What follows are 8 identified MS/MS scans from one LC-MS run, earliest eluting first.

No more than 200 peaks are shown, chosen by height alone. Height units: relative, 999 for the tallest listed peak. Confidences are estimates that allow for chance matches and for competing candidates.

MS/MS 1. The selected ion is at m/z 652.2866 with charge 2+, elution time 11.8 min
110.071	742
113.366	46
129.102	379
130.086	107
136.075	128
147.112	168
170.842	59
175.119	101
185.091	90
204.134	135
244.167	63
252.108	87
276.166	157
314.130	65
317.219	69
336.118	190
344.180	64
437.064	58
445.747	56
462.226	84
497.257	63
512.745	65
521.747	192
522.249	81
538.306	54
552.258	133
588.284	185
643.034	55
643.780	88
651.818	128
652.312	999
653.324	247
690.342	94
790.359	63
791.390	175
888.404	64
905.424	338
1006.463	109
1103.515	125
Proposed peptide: C[+71.0371]SHNTEVGETR (90%)
Species: Homo sapiens
Assignments: 110.07 = immonium H; 175.12 = y1; 252.11 = int HN; 276.17 = y2; 462.23 = y4; 512.75 = y9-18^2; 521.75 = y9^2; 522.25 = y9^2+i; 643.78 = precursor-17^2; 690.34 = y6; 791.39 = y7; 888.40 = y8-17; 905.42 = y8

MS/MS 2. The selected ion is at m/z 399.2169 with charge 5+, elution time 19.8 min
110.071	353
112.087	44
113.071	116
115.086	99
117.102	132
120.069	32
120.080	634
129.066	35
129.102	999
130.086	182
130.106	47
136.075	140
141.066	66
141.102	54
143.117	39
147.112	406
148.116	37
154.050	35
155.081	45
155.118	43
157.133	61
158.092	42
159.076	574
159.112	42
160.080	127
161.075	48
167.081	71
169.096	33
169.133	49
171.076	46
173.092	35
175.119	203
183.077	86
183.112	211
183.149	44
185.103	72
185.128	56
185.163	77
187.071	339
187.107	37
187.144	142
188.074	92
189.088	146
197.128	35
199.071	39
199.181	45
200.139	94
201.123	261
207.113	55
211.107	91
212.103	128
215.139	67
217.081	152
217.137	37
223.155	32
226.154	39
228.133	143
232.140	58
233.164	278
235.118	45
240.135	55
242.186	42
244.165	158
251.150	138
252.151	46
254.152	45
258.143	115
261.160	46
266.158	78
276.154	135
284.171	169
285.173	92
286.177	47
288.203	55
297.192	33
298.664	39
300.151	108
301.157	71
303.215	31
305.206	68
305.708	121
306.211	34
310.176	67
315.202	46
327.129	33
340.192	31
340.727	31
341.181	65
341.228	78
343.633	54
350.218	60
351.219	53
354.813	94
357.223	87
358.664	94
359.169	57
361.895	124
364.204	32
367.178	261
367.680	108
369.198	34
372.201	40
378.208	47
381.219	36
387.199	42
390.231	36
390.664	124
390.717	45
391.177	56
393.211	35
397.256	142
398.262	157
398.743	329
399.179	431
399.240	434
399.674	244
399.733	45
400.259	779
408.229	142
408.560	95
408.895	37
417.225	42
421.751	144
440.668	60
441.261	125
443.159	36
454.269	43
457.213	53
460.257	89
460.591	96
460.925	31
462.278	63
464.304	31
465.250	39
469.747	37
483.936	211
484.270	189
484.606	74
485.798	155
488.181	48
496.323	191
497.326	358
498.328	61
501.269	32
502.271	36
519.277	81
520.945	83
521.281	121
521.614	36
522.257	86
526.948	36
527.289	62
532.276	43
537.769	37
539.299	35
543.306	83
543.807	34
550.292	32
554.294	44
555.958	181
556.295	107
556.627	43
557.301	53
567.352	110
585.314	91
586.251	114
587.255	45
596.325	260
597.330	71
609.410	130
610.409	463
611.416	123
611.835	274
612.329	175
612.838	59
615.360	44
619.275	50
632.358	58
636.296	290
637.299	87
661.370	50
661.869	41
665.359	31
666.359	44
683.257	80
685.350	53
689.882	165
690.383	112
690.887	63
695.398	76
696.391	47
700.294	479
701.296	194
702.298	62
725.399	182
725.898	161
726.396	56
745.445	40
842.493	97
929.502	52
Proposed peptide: VQVSEAGVHRPHVGGIHGR (99%)
Molecular formula: C85H138N32O24 | Bonds covered: 15 of 18 | Species: Homo sapiens
Assignments: 110.07 = immonium H; 112.09 = immonium R-17; 158.09 = y1-17; 175.12 = y1; 185.10 = y3^2; 200.14 = a2; 211.11 = b2-17; 228.13 = b2; 232.14 = y2; 298.66 = y6^2; 310.18 = b3-17; 369.20 = y3; 408.23 = y11^3; 408.56 = y11^3+i; 408.90 = y11^3+2i; 460.26 = y13^3; 460.59 = y13^3+i; 460.93 = y13^3+2i; 483.94 = y14^3; 484.27 = y14^3+i; 484.61 = y14^3+2i; 526.95 = y15^3; 539.30 = y5; 543.31 = y10^2; 543.81 = y10^2+i; 555.96 = y16^3; 556.30 = y16^3+i; 556.63 = y16^3+2i; 596.33 = y6; 597.33 = y6+i; 611.84 = y11^2; 661.37 = y12^2; 661.87 = y12^2+i; 689.88 = y13^2; 690.38 = y13^2+i; 690.89 = y13^2+2i; 695.40 = y7; 725.40 = y14^2; 725.90 = y14^2+i; 726.40 = y14^2+2i; 929.50 = y9

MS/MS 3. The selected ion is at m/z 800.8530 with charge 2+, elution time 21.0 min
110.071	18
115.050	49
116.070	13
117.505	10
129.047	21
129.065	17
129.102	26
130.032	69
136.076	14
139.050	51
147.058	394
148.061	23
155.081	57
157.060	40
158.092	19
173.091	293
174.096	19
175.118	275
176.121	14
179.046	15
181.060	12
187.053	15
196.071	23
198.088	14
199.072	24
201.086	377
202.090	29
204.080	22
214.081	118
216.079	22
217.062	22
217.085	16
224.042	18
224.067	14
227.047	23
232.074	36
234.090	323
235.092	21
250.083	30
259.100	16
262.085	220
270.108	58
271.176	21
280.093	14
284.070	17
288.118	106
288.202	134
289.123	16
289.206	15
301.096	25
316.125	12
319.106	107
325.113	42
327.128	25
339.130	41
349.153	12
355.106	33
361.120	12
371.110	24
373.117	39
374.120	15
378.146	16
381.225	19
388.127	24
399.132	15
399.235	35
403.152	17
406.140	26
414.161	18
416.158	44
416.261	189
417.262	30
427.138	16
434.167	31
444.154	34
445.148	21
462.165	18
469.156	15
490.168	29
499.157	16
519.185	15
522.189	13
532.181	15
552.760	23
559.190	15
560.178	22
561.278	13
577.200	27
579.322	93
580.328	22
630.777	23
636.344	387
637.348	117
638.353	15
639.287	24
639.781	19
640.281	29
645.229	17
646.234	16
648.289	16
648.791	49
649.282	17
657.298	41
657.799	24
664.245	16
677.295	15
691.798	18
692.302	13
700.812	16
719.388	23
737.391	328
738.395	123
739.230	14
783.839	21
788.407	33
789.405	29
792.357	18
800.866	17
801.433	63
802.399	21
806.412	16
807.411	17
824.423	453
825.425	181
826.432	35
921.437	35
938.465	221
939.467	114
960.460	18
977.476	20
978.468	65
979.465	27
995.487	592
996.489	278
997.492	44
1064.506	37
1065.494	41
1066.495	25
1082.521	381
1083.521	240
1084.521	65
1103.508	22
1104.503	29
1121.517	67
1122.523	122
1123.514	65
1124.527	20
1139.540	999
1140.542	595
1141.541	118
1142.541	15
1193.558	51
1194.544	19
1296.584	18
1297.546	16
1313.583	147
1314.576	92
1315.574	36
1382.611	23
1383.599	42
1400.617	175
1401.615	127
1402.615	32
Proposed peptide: AESC[+71.0371]GSGNSTGYQIR (90%)
Species: Homo sapiens
Assignments: 136.08 = immonium Y; 158.09 = y1-17; 173.09 = a2; 174.10 = a2+i; 175.12 = y1; 176.12 = y1+i; 201.09 = b2; 202.09 = b2+i; 204.08 = int C[+71.0371]G-28; 232.07 = int C[+71.0371]G; 234.09 = int SC[+71.0371]-28; 235.09 = int SC[+71.0371]-28+i; 259.10 = int SGN; 262.09 = int SC[+71.0371]; 270.11 = b3-18; 271.18 = y2-17; 288.12 = b3; 288.20 = y2; 289.12 = b3+i; 289.21 = y2+i; 301.10 = int SC[+71.0371]G-18; 316.13 = int GSGN; 319.11 = int SC[+71.0371]G; 399.24 = y3-17; 406.14 = int SC[+71.0371]GS; 416.26 = y3; 417.26 = y3+i; 434.17 = a4; 444.15 = b4-18; 462.17 = b4; 519.19 = b5; 579.32 = y4; 580.33 = y4+i; 636.34 = y5; 637.35 = y5+i; 638.35 = y5+2i; 645.23 = b7-18; 648.29 = y12-18^2; 657.30 = y12^2; 657.80 = y12^2+i; 700.81 = y13^2; 737.39 = y6; 738.40 = y6+i; 806.41 = y7-18; 824.42 = y7; 825.43 = y7+i; 826.43 = y7+2i; 921.44 = y8-17; 938.47 = y8; 939.47 = y8+i; 977.48 = y9-18; 978.47 = y9-17; 979.47 = y9-17+i; 995.49 = y9; 996.49 = y9+i; 997.49 = y9+2i; 1064.51 = y10-18; 1065.49 = y10-17; 1066.50 = y10-17+i; 1082.52 = y10; 1083.52 = y10+i; 1084.52 = y10+2i; 1122.52 = y11-17; 1139.54 = y11; 1140.54 = y11+i; 1141.54 = y11+2i; 1142.54 = y11+3i; 1313.58 = y12; 1314.58 = y12+i; 1315.57 = y12+2i; 1382.61 = y13-18; 1383.60 = y13-17; 1400.62 = y13; 1401.62 = y13+i; 1402.62 = y13+2i

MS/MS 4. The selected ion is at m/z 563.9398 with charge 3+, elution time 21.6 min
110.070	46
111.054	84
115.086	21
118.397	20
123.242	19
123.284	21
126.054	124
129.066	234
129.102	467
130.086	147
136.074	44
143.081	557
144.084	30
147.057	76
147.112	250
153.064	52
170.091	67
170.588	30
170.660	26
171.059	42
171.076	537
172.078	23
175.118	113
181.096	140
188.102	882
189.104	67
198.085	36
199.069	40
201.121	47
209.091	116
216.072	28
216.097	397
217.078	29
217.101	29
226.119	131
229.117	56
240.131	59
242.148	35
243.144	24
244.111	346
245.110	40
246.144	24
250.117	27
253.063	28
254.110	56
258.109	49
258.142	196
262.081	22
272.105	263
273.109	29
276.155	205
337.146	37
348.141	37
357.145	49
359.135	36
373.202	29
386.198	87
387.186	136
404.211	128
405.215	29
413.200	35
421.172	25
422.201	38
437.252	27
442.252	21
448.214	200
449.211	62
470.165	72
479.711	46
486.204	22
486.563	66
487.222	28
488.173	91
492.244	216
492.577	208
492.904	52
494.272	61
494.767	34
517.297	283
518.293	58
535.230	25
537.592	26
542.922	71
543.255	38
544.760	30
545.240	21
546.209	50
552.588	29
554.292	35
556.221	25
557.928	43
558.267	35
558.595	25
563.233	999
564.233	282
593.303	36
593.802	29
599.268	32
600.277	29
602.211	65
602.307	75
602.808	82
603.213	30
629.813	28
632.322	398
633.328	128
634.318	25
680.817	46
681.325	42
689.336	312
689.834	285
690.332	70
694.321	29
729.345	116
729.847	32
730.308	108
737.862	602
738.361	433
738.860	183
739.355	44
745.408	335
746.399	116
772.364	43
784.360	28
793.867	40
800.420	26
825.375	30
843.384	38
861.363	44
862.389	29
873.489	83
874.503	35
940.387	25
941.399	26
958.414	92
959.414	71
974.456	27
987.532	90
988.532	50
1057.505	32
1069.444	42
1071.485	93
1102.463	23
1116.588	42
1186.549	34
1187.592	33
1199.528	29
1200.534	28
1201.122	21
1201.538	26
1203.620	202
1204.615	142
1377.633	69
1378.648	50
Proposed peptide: NTPC[+71.0371]SENKLDIQEK (90%)
Species: Homo sapiens
Assignments: 129.10 = y1-18; 130.09 = y1-17; 147.11 = y1; 188.10 = a2; 189.10 = a2+i; 198.09 = b2-18; 199.07 = b2-17; 201.12 = int LD-28; 216.10 = b2; 217.10 = b2+i; 229.12 = int LD; 242.15 = int IQ; 243.14 = int NK; 244.11 = int PC[+71.0371]-28; 258.11 = int QE; 258.14 = y2-18; 272.11 = int PC[+71.0371]; 273.11 = int PC[+71.0371]+i; 276.16 = y2; 359.14 = int PC[+71.0371]S; 373.20 = y6^2; 386.20 = y3-18; 387.19 = y3-17; 404.21 = y3; 405.22 = y3+i; 437.25 = y7^2; 470.17 = b4-17; 492.24 = y12^3; 492.58 = y12^3+i; 494.27 = y8^2; 517.30 = y4; 556.22 = b5-18; 557.93 = precursor-18^3; 558.27 = precursor-18^3+i; 593.30 = y10-18^2; 593.80 = y10-18^2+i; 602.31 = y10^2; 602.81 = y10^2+i; 632.32 = y5; 633.33 = y5+i; 680.82 = y11-17^2; 681.33 = y11-17^2+i; 689.34 = y11^2; 689.83 = y11^2+i; 690.33 = y11^2+2i; 729.35 = y12-17^2; 729.85 = y12-17^2+i; 737.86 = y12^2; 738.36 = y12^2+i; 738.86 = y12^2+2i; 739.36 = y12^2+3i; 745.41 = y6; 772.36 = b13^2; 873.49 = y7; 987.53 = y8; 988.53 = y8+i; 1116.59 = y9; 1203.62 = y10; 1204.62 = y10+i

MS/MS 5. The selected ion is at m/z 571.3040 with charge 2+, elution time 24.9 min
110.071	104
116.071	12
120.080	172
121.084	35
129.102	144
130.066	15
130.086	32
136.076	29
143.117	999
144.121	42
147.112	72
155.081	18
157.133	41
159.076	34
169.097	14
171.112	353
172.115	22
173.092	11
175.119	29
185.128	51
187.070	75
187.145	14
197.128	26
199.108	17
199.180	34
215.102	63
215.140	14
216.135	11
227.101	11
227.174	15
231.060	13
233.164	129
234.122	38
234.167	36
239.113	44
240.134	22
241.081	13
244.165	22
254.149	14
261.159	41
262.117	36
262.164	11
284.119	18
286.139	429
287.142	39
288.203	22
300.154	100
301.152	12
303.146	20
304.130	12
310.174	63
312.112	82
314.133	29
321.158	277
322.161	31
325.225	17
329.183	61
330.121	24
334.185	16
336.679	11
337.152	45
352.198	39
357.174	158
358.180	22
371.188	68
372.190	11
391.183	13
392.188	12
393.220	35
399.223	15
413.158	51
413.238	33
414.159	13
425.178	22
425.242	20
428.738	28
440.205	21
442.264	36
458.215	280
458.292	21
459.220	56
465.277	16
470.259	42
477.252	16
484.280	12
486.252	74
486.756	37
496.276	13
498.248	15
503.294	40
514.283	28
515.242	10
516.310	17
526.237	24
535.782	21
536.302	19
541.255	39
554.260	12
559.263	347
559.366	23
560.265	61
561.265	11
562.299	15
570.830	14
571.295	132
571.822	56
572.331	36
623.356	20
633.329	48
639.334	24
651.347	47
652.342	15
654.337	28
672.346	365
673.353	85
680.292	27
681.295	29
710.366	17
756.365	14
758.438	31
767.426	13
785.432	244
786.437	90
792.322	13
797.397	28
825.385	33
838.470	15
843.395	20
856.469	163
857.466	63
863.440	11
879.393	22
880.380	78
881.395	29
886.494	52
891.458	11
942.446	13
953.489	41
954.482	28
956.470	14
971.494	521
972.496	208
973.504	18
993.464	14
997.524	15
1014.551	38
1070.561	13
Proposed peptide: AVDALLTHC[+71.0371]K (90%)
Species: Homo sapiens
Assignments: 110.07 = immonium H; 129.10 = y1-18; 130.09 = y1-17; 143.12 = a2; 144.12 = a2+i; 147.11 = y1; 157.13 = int AL-28; 159.08 = int DA-28; 171.11 = b2; 172.12 = b2+i; 185.13 = int AL; 187.07 = int DA; 187.15 = int LT-28; 197.13 = int LT-18; 199.18 = int LL-28; 215.10 = int VD; 215.14 = int LT; 227.17 = int LL; 239.11 = int TH; 284.12 = int HC[+71.0371]-28; 286.14 = b3; 287.14 = b3+i; 300.15 = int DAL; 303.15 = y2-18; 304.13 = y2-17; 312.11 = int HC[+71.0371]; 321.16 = y2; 322.16 = y2+i; 329.18 = a4; 334.19 = int LTH-18; 336.68 = y5^2; 352.20 = int LTH; 357.17 = b4; 358.18 = b4+i; 393.22 = y6^2; 399.22 = int VDAL; 413.16 = int THC[+71.0371]; 413.24 = int DALL; 414.16 = int THC[+71.0371]+i; 428.74 = y7^2; 440.21 = y3-18; 442.26 = a5; 458.22 = y3; 459.22 = y3+i; 465.28 = int LLTH; 470.26 = b5; 486.25 = y8^2; 486.76 = y8^2+i; 498.25 = b9^2; 535.78 = y9^2; 541.26 = y4-18; 559.26 = y4; 560.27 = y4+i; 561.27 = y4+2i; 562.30 = precursor-18^2; 654.34 = y5-18; 672.35 = y5; 673.35 = y5+i; 767.43 = y6-18; 785.43 = y6; 786.44 = y6+i; 856.47 = y7; 857.47 = y7+i; 953.49 = y8-18; 971.49 = y8; 972.50 = y8+i; 973.50 = y8+2i; 1070.56 = y9
Probable co-eluting peptide: KQQLEVELR, 2+, precursor 571.83. Ions: 175.12 = y1; 288.20 = y2; 516.31 = y4; 758.44 = y6; 886.49 = y7; 1014.55 = y8

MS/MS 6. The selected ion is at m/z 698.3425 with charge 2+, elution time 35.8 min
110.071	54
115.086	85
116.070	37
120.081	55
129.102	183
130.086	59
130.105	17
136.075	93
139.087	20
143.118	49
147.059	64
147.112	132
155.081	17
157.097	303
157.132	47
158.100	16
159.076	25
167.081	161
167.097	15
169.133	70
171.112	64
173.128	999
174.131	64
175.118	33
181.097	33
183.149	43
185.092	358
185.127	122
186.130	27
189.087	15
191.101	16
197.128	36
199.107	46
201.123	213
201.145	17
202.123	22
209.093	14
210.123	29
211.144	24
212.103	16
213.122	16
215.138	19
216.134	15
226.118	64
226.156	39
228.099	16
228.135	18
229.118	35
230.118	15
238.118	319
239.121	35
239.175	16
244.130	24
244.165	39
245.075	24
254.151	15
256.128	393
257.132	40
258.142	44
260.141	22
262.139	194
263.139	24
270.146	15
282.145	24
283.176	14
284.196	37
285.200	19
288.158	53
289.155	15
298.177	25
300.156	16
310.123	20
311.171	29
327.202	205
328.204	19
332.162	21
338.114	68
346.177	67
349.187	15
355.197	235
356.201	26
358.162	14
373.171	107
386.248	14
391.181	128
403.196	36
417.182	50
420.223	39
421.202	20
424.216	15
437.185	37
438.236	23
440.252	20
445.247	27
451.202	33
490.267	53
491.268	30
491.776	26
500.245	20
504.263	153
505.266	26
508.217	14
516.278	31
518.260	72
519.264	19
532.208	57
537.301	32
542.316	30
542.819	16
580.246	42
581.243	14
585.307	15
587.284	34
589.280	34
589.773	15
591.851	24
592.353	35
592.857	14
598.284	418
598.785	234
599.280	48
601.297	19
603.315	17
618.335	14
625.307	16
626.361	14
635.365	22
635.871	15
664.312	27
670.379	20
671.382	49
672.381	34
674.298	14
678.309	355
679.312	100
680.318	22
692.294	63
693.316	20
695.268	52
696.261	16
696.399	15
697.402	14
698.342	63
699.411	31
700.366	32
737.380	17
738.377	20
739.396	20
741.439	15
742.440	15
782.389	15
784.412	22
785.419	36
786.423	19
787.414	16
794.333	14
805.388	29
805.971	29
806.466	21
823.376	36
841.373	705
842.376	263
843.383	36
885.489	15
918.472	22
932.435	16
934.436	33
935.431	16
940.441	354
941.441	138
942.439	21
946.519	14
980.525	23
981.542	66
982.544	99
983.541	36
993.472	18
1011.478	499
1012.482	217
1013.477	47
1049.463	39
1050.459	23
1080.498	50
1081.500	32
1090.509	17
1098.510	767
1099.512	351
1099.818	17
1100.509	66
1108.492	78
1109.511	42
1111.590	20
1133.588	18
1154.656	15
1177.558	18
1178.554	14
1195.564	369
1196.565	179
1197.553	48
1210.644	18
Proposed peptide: SLPSAVYC[+71.0371]IEDK (90%)
Species: Homo sapiens
Assignments: 129.10 = y1-18; 130.09 = y1-17; 130.11 = y1-18+i; 136.08 = immonium Y; 143.12 = int AV-28; 147.11 = y1; 157.10 = int PS-28; 158.10 = int PS-28+i; 159.08 = int SA; 167.08 = int PS-18; 171.11 = int AV; 173.13 = a2; 174.13 = a2+i; 183.15 = int LP-28; 185.09 = int PS; 201.12 = b2; 211.14 = int LP; 238.12 = int PSA-18; 239.12 = int PSA-18+i; 244.13 = y2-18; 245.08 = int ED; 256.13 = int PSA; 257.13 = int PSA+i; 258.14 = int SAV; 262.14 = y2; 263.14 = int VY; 298.18 = b3; 310.12 = int YC[+71.0371]-28; 338.11 = int YC[+71.0371]; 355.20 = int PSAV; 356.20 = int PSAV+i; 358.16 = int IED; 373.17 = y3-18; 391.18 = y3; 417.18 = int C[+71.0371]IE; 437.19 = int VYC[+71.0371]; 438.24 = b5-18; 451.20 = int YC[+71.0371]I; 504.26 = y4; 505.27 = y4+i; 508.22 = int AVYC[+71.0371]; 518.26 = int PSAVY; 519.26 = int PSAVY+i; 532.21 = int C[+71.0371]IED; 537.30 = b6-18; 589.28 = y10-18^2; 589.77 = y10-17^2; 598.28 = y10^2; 598.79 = y10^2+i; 678.31 = y5; 679.31 = y5+i; 680.32 = y5+2i; 698.34 = precursor^2; 700.37 = b7-18; 841.37 = y6; 842.38 = y6+i; 843.38 = y6+2i; 940.44 = y7; 941.44 = y7+i; 942.44 = y7+2i; 993.47 = y8-18; 1011.48 = y8; 1012.48 = y8+i; 1013.48 = y8+2i; 1080.50 = y9-18; 1081.50 = y9-18+i; 1098.51 = y9; 1099.51 = y9+i; 1100.51 = y9+2i; 1177.56 = y10-18; 1178.55 = y10-18+i; 1195.56 = y10; 1196.57 = y10+i

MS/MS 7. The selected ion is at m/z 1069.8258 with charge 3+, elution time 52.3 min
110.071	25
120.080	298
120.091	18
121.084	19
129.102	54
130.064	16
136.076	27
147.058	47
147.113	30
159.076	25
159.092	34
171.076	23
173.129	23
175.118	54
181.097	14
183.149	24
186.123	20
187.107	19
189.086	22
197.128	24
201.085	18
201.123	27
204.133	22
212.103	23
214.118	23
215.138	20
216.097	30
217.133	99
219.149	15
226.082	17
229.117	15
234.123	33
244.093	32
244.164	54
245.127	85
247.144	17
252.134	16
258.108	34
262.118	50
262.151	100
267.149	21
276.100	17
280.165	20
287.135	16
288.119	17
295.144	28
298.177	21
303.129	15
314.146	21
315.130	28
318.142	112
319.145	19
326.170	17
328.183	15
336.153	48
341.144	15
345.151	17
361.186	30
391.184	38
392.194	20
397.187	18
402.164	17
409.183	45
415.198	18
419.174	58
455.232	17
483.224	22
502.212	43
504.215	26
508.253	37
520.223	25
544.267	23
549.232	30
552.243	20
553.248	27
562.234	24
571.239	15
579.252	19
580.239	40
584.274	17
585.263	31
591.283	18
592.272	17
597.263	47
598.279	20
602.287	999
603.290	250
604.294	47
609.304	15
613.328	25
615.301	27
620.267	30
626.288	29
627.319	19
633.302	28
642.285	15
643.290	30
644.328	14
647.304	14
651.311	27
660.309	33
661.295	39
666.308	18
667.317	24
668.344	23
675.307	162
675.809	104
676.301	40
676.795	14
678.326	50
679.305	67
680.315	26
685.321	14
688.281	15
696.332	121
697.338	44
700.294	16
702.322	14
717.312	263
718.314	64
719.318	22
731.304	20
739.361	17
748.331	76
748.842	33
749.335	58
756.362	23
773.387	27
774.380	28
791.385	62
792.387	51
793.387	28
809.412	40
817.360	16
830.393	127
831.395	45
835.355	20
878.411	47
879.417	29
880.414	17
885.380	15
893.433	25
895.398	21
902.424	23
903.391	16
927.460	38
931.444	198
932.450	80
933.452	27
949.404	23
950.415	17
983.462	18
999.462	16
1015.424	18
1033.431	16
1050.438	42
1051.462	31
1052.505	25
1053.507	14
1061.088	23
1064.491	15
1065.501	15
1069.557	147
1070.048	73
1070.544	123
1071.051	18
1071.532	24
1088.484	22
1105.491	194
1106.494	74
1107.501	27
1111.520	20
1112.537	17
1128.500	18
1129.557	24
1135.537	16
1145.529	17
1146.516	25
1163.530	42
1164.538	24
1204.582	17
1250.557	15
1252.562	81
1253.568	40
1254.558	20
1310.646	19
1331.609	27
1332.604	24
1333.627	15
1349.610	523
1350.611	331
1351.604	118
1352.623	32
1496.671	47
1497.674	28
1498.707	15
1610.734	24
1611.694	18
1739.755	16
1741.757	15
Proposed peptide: STFFNVLTNSQASAENFPFC[+71.0371]TIDPNESR (90%)
Species: Homo sapiens
Assignments: 120.08 = immonium F; 121.08 = immonium F+i; 159.08 = int AS; 171.08 = b2-18; 175.12 = y1; 186.12 = int NV-28; 189.09 = b2; 197.13 = int LT-18; 201.09 = int AE; 201.12 = int ID-28; 212.10 = int PN; 214.12 = int NV; 215.14 = int LT; 216.10 = int TN; 226.08 = int EN-18; 229.12 = int ID; 234.12 = int FN-28; 244.09 = int EN; 245.13 = y2-17; 262.12 = int FN; 262.15 = y2; 267.15 = int FF-28; 276.10 = int C[+71.0371]T; 287.14 = int SQA; 288.12 = int SAE; 295.14 = int FF; 303.13 = int TNS; 315.13 = int AEN; 318.14 = b3-18; 319.15 = b3-18+i; 326.17 = int IDP; 336.15 = b3; 341.14 = int PNE; 361.19 = int FNV; 392.19 = int FPF; 409.18 = int FFN; 419.17 = int PFC[+71.0371]; 483.22 = b4; 508.25 = int FFNV; 520.22 = int PFC[+71.0371]T; 553.25 = y9^2; 579.25 = b5-18; 580.24 = b5-17; 584.27 = y5-18; 585.26 = y5-17; 597.26 = b5; 602.29 = y5; 603.29 = y5+i; 604.29 = y5+2i; 633.30 = int PFC[+71.0371]TI; 666.31 = y11-18^2; 675.31 = y11^2; 675.81 = y11^2+i; 678.33 = b6-18; 679.31 = b6-17; 696.33 = b6; 697.34 = b6+i; 700.29 = y6-17; 717.31 = y6; 718.31 = y6+i; 719.32 = y6+2i; 748.33 = int PFC[+71.0371]TID; 749.34 = int PFC[+71.0371]TID+i; 809.41 = b7; 830.39 = y7; 831.40 = y7+i; 893.43 = b8-17; 931.44 = y8; 932.45 = y8+i; 933.45 = y8+2i; 1105.49 = y9; 1106.49 = y9+i; 1107.50 = y9+2i; 1252.56 = y10; 1253.57 = y10+i; 1310.65 = b12; 1331.61 = y11-18; 1332.60 = y11-18+i; 1349.61 = y11; 1350.61 = y11+i; 1351.60 = y11+2i; 1496.67 = y12; 1497.67 = y12+i; 1610.73 = y13; 1739.76 = y14

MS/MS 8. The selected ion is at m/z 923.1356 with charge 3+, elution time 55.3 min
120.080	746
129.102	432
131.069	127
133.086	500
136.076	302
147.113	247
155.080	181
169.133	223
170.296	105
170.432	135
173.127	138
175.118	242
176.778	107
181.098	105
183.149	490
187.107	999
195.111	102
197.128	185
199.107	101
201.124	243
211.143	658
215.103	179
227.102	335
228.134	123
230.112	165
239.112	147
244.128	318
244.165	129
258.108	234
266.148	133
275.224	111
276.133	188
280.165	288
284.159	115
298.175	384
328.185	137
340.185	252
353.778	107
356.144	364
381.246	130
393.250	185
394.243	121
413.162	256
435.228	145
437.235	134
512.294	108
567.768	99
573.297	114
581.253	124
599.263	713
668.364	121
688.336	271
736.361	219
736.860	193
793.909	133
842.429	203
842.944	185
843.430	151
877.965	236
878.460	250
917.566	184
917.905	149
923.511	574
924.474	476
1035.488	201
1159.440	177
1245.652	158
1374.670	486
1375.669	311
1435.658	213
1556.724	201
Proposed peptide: THPVPM[+15.9949]GTPTPLEPLVALLGMPEEGPA (90%)
Molecular formula: C124H199N29O38S2 | Bonds covered: 10 of 26 | Species: Homo sapiens
Assignments: 187.11 = y2; 239.11 = b2; 244.13 = y3; 340.19 = int PLE; 356.14 = int PEE; 381.25 = int PLVA; 413.16 = int PEEG; 435.23 = b4; 437.24 = int PLEP; 581.25 = y6-18; 599.26 = y6; 736.36 = b14^2; 736.86 = b14^2+i; 842.43 = b16^2; 877.97 = b17^2; 878.46 = b17^2+i; 1035.49 = b10; 1374.67 = b13; 1375.67 = b13+i

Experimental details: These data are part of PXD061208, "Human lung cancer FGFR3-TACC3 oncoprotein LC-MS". Source species: Homo sapiens. RIPA lysis, anti-FLAG M2 bead immunoprecipitation, FASP trypsin digestion; nanoLC (C18, 60 min gradient) on Orbitrap Exploris 480 with FAIMS (-40/-60 V), DDA HCD, label-free. Proteolysis: trypsin. Recorded with HCD fragmentation (instrument: Orbitrap Exploris 480).